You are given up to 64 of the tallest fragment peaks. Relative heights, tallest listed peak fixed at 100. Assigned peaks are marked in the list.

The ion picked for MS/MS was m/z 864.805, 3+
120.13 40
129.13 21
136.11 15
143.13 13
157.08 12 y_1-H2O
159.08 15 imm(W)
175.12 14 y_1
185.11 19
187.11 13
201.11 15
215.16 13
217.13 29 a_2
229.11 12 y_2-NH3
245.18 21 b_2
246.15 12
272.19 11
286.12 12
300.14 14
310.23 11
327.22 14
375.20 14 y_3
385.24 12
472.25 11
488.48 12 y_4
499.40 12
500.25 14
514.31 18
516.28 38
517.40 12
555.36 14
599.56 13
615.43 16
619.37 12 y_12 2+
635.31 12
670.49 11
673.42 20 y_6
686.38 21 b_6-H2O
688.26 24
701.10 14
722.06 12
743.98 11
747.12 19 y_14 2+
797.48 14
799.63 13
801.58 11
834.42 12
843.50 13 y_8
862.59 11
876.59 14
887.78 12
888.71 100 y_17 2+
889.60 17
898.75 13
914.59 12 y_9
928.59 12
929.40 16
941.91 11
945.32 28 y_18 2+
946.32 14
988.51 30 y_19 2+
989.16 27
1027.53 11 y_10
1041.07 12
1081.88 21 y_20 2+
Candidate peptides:
  MLADWSLPADRVPIIAGLNAIEAR (high, 99%)
Share of listed intensity explained: 38%
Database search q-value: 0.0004
Order taken from the database: M1-L2, A3-D4, P8-D10, R11-V12, P13-I14, G17-L18, N19-A20, E22-A23

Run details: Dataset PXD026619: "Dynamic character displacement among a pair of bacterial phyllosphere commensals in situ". The study covers Rhizobium sp. Leaf68 and Sphingomonas sp. Leaf257. Cleavage enzyme: trypsin. Note that the data were acquired on Orbitrap Fusion with HCD fragmentation. Fragment masses are of low resolution, good to about 0.5 m/z.